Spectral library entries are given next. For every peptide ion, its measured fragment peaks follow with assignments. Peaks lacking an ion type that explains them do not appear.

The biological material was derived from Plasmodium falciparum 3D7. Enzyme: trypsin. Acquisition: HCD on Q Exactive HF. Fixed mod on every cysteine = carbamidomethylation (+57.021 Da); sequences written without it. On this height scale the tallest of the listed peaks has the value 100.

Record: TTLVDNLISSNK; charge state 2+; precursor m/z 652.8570
129.102 100 y1-H2O+
130.087 75 y1-NH3+
147.113 51 y1+
175.107 22 a2+
185.092 51 b2-H2O+
203.103 24 b2+
244.130 10 y2-NH3+
261.156 18 y2+
298.177 33 b3-H2O+
329.146 10 int. VDN
343.162 28 int. DNL
348.188 13 y3+
435.220 33 y4+
442.230 9 int. LVDN
548.303 13 y5+
775.428 7 y7+
890.452 25 y8+
989.520 16 y9+
Confidence in the match: near certain